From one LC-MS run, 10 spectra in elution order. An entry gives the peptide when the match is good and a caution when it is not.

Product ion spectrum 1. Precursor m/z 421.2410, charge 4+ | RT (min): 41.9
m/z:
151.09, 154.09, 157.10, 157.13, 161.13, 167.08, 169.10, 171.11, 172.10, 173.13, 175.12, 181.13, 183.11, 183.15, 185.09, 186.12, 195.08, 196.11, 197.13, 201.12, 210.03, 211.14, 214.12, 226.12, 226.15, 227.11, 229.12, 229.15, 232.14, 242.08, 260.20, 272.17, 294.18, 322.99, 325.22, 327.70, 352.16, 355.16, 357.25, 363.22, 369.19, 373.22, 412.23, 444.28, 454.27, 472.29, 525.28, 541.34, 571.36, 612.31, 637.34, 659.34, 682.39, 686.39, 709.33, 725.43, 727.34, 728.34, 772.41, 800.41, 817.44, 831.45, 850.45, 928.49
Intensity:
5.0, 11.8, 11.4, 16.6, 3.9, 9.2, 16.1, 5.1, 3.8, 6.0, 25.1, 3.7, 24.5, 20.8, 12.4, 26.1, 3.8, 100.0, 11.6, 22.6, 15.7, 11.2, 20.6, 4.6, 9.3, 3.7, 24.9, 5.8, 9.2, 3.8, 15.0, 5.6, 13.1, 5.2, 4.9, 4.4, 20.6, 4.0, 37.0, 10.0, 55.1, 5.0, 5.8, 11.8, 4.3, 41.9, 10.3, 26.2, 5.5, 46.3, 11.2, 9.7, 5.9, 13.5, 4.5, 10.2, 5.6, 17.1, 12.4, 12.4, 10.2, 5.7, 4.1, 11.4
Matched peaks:
260.20 → y2 +LK
357.25 → y3 +P
444.28 → y4 +S
541.34 → y5 +P
686.39 → y12++
214.12 → b2 +[Formyl]-GK
850.45 → b8
196.11 → b2-H2O
226.12 → b5-H2O++
186.12 → a2
412.23 → internal PASR
637.34 → internal PASRPQ
Rank 1: [Formyl]-GKPASRPQYKPSPLK
How sure: toss-up
Other contenders: GK[Formyl]PASRPQYKPSPLK (long shot); GKPAS[Formyl]RPQYKPSPLK (long shot)
These differ only in where the modification sits.
Neutral mass: 1680.935 Da

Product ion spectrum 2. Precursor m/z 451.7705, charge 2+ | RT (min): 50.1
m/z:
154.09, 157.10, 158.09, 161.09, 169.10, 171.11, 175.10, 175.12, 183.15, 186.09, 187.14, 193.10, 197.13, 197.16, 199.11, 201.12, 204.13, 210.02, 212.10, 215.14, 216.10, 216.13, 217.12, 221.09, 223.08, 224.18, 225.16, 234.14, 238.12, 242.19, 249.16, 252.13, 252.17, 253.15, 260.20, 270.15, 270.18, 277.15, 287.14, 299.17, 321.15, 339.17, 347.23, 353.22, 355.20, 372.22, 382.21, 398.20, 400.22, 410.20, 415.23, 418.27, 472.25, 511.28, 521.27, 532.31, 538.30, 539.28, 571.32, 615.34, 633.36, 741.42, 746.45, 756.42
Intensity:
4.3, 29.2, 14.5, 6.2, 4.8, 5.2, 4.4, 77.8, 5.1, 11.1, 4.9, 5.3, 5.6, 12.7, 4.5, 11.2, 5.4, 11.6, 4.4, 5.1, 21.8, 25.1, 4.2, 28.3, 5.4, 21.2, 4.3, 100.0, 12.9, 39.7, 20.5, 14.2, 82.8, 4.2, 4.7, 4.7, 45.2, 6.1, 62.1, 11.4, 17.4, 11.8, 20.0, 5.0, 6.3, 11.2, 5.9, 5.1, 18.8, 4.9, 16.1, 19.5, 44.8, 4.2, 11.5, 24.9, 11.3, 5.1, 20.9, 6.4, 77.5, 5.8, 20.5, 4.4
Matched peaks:
234.14 → y2 +SK
347.23 → y3 +L
418.27 → y4 +A
532.31 → y5 +N
633.36 → y6 +T
746.45 → y7 +L
157.10 → b1 +[Formyl]-K
270.18 → b2 +L
756.42 → b7
216.13 → y2-H2O
217.12 → y2-NH3
201.12 → y4-NH3++
615.34 → y6-H2O
252.17 → b2-H2O
253.15 → b2-NH3
353.22 → b3-H2O
538.30 → b5-H2O
539.28 → b5-NH3
242.19 → a2
158.09 → internal NA-CO
186.09 → internal NA
187.14 → internal LT-CO
197.13 → internal LT-H2O
215.14 → internal LT
216.10 → internal TN
287.14 → internal TNA
299.17 → internal NAL
400.22 → internal LTNA
Rank 1: [Formyl]-KLTNALSK
How sure: likely
Other contenders: K[Formyl]LTNALSK (long shot)
These differ only in where the modification sits.
Organism: Mus musculus
Neutral mass: 901.526 Da

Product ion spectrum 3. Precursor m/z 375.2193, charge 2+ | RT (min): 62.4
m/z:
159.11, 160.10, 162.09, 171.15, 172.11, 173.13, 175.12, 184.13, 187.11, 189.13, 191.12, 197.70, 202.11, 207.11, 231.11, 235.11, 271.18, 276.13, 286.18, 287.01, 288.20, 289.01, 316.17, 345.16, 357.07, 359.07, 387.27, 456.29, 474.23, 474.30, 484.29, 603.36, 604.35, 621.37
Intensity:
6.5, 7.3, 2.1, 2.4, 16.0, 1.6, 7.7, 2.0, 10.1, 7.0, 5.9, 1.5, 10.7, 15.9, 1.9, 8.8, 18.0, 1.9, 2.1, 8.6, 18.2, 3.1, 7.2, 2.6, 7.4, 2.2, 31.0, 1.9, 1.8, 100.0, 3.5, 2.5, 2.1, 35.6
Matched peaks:
189.13 → y1 +R[Methyl]
288.20 → y2 +V
387.27 → y3 +V
474.30 → y4 +S
621.37 → y5 +F
276.13 → b3 +GAF
172.11 → y1-NH3
271.18 → y2-NH3
456.29 → y4-H2O
603.36 → y5-H2O
604.35 → y5-NH3
345.16 → b4-H2O
159.11 → internal SV-CO
187.11 → internal SV
207.11 → internal FS-CO
235.11 → internal FS
286.18 → internal SVV
Rank 1: GAFSVVR[Methyl]
How sure: very likely
Chemical formula: C34H56N10O9
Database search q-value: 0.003
Neutral mass: 748.424 Da

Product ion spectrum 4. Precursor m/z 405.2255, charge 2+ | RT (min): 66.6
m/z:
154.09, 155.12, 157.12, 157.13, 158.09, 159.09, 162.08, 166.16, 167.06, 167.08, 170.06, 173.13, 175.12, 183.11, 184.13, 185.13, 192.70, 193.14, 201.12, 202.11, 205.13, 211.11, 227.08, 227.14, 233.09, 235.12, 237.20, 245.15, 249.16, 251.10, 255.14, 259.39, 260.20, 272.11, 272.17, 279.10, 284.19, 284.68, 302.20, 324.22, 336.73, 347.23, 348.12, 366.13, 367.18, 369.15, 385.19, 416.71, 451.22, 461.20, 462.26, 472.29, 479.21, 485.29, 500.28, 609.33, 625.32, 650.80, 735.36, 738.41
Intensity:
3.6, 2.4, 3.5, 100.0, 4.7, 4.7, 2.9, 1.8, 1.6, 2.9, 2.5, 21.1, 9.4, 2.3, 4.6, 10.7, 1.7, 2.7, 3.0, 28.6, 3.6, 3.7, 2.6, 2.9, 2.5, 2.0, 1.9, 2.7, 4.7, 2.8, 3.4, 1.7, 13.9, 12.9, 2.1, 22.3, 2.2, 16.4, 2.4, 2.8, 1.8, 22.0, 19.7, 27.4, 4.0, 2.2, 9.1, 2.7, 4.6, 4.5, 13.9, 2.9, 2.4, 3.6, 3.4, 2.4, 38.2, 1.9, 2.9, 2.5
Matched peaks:
260.20 → y2 +IK
347.23 → y3 +S
462.26 → y4 +S[Formyl]
625.32 → y5 +Y
738.41 → y6 +L
185.13 → b2 +AL
157.13 → a2
173.13 → internal SI-CO
183.11 → internal SI-H2O
201.12 → internal SI
251.10 → internal YS[Formyl]-CO
279.10 → internal YS[Formyl]
348.12 → internal YS[Formyl]S-H2O
366.13 → internal YS[Formyl]S
479.21 → internal LYS[Formyl]S
Rank 1: ALYS[Formyl]SIK
How sure: very likely
Chemical formula: C37H60N8O12
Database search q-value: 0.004
Neutral mass: 808.436 Da

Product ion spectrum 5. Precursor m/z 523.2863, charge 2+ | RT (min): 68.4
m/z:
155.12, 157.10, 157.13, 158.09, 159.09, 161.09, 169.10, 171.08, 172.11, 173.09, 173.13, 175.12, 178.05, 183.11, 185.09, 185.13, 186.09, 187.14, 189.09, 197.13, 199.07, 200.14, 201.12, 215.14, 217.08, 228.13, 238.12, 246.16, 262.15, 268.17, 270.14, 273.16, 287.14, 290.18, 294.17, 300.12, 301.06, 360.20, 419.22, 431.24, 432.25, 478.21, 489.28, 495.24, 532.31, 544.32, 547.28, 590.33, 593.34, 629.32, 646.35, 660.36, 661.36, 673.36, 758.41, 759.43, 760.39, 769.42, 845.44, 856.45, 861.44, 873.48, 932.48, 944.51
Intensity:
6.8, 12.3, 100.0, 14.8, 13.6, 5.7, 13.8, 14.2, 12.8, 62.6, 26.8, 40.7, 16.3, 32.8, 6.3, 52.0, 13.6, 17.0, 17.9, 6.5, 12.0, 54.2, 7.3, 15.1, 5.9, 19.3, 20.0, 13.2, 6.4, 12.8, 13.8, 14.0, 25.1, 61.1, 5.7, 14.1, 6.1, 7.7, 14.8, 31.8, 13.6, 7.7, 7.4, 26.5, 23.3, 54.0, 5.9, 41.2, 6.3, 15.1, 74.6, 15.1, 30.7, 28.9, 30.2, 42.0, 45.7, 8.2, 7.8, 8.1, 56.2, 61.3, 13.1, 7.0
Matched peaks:
290.18 → y2 +TR[Methyl]
419.22 → y3 +E
532.31 → y4 +L
646.35 → y5 +N
759.43 → y6 +I
873.48 → y7 +N
944.51 → y8 +A
173.09 → b2 +TA
287.14 → b3 +N
172.11 → y1-NH3
273.16 → y2-NH3
629.32 → y5-NH3
856.45 → y7-NH3
Rank 1: TANINLETR[Methyl]
How sure: toss-up
Other contenders: TANINLE[Methyl]TR (long shot)
These differ only in where the modification sits.
Neutral mass: 1044.558 Da

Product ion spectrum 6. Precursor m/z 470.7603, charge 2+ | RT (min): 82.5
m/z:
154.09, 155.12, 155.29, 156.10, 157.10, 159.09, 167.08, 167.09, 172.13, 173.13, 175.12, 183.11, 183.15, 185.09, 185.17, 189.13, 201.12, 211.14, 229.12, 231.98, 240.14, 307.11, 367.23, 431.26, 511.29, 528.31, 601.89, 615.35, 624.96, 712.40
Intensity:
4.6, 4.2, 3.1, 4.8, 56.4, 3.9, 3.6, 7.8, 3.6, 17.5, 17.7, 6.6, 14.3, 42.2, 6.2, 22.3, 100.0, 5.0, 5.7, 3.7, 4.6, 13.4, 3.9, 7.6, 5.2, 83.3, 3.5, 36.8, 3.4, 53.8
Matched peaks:
175.12 → y1 +R
431.26 → y3 +IE[Methyl]
528.31 → y4 +P
615.35 → y5 +S
712.40 → y6 +P
229.12 → b2 +DL
511.29 → y4-NH3
201.12 → a2
157.10 → internal PS-CO
167.08 → internal PS-H2O
183.15 → internal LP-CO
185.09 → internal PS
211.14 → internal LP
Rank 1: DLPSPIE[Methyl]R
How sure: toss-up
Other contenders: DLPSPIER[Methyl] (long shot)
These differ only in where the modification sits.
Neutral mass: 939.506 Da

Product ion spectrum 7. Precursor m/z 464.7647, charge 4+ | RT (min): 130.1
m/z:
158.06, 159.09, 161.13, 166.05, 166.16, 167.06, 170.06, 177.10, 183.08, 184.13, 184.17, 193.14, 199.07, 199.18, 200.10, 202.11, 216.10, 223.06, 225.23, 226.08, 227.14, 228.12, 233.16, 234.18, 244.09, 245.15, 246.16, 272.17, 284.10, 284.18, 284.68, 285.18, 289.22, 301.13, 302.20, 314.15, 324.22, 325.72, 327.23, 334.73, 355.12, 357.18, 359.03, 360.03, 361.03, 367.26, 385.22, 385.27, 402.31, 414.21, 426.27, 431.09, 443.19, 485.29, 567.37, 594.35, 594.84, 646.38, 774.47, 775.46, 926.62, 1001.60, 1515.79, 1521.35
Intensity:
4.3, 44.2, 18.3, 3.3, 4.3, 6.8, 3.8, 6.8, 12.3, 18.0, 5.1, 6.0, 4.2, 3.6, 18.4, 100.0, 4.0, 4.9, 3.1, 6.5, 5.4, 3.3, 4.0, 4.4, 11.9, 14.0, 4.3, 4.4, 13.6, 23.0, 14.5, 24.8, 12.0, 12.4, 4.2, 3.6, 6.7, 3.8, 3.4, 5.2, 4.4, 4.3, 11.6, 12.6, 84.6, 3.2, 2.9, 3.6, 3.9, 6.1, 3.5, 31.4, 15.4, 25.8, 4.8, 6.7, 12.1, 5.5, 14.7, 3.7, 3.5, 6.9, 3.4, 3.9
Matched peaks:
289.22 → y2 +K[Methyl]K
402.31 → y3 +L
646.38 → y5 +DE
774.47 → y6 +K
1001.60 → y8 +NI
594.35 → y9++ +W
200.10 → b2 +AQ
314.15 → b3 +N
443.19 → b4 +E
183.08 → b2-NH3
159.09 → imm(W)
Rank 1: AQNELIWNIKDELK[Methyl]K
How sure: toss-up
Other contenders: AQNELIWNIKDELKK[Methyl] (toss-up)
These differ only in where the modification sits.
Organism: Mus musculus
Neutral mass: 1855.030 Da

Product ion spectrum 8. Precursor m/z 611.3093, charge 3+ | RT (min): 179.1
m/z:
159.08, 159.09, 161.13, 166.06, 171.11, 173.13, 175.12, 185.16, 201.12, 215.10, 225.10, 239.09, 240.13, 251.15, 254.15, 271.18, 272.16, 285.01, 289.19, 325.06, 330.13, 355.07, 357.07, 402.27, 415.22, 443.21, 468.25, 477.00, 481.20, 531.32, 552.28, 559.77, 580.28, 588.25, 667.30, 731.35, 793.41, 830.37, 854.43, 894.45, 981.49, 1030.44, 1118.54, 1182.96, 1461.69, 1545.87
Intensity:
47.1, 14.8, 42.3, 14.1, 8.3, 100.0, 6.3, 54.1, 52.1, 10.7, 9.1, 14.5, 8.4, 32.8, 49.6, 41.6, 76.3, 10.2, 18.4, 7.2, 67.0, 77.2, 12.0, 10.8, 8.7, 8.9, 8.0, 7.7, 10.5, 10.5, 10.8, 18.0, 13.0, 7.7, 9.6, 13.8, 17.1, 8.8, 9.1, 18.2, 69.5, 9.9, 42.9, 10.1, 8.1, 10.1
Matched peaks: no ion series assigned
Rank 1: none found
Neutral mass: 1830.906 Da

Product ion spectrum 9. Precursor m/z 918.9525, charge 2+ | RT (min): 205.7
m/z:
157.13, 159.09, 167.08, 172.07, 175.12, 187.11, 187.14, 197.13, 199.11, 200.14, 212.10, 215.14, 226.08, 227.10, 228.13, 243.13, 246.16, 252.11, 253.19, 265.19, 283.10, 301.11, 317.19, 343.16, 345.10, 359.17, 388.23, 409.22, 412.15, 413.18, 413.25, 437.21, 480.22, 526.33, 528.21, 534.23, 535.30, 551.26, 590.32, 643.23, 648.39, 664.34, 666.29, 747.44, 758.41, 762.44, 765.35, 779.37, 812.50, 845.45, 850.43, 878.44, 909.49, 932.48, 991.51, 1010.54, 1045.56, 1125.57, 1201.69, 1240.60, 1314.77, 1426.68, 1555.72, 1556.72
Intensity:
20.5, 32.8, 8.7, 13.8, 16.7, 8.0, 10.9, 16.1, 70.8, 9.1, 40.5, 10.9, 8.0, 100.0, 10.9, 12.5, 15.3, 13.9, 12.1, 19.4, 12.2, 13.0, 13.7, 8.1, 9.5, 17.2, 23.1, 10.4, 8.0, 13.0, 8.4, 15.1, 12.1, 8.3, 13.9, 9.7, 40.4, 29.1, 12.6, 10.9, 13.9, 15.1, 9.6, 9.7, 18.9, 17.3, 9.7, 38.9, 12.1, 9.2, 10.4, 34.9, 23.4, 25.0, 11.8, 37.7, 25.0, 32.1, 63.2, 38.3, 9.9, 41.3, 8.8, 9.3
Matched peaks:
246.16 → y2 +GR[Methyl]
317.19 → y3 +A
388.23 → y4 +A
535.30 → y5 +F
648.39 → y6 +I
909.49 → y8 +FN
1010.54 → y9 +T
1125.57 → y10 +D
1240.60 → y11 +D
1426.68 → y12 +W
1555.72 → y13 +E
157.13 → a2
413.18 → internal PEW
528.21 → internal PEWD
643.23 → internal PEWDD
159.09 → imm(W)
1556.72 → y13 iso1
Rank 1: ALPEWDDTFNIFAAGR[Methyl]
How sure: toss-up
Neutral mass: 1835.890 Da

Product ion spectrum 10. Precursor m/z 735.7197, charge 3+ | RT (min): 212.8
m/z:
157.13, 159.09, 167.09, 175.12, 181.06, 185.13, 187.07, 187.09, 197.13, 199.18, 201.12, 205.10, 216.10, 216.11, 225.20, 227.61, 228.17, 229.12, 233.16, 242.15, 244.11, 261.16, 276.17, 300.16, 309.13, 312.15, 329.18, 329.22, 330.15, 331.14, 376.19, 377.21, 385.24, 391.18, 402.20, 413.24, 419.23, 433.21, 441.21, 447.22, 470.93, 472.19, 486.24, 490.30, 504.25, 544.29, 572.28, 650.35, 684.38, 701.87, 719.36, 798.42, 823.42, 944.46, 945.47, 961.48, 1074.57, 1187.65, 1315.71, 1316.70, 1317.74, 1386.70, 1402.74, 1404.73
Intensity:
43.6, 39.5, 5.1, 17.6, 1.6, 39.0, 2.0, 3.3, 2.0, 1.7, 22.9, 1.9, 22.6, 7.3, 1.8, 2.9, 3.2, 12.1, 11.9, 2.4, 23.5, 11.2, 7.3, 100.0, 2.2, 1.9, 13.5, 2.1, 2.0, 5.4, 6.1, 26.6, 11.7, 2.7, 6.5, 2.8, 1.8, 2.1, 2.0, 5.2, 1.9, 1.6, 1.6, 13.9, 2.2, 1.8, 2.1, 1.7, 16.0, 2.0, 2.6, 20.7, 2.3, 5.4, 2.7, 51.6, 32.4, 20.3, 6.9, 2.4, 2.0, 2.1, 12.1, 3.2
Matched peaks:
175.12 → y1 +R
276.17 → y2 +T
377.21 → y3 +T
490.30 → y4 +I
684.38 → y5 +H[Carbamidomethyl]
798.42 → y6 +N
961.48 → y7 +Y
1074.57 → y8 +I
1187.65 → y9 +L
1315.71 → y10 +Q
1402.74 → y11 +S
701.87 → y11++
823.42 → y13++ +GW
185.13 → b2 +LA
300.16 → b3 +D
413.24 → b4 +L
944.46 → y7-NH3
157.13 → a2
385.24 → a4
187.07 → internal AD
201.12 → internal DL-CO
205.10 → internal FG
216.10 → internal SQ
216.11 → internal GW-CO
229.12 → internal DL
233.16 → internal LF-CO
242.15 → internal QL
244.11 → internal GW
261.16 → internal LF
309.13 → internal NH[Carbamidomethyl]
329.18 → internal SQL
331.14 → internal GWS
376.19 → internal DLF
391.18 → internal FGW
433.21 → internal DLFG
447.22 → internal ADLF
472.19 → internal YNH[Carbamidomethyl]
159.09 → imm(W)
Rank 1: LADLFGWSQLIYNH[Carbamidomethyl]ITTR
How sure: very likely
Chemical formula: C102H153N27O28
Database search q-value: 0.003
Organism: Mus musculus
Neutral mass: 2204.137 Da

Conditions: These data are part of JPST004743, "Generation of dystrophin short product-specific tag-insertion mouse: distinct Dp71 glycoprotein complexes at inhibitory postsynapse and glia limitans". Species sampled: Mus musculus. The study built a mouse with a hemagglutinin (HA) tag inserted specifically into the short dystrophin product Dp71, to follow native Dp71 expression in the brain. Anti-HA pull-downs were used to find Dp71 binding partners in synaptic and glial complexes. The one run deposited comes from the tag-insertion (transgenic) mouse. Protease for the digest: trypsin. Data were collected with HCD fragmentation on Q Exactive.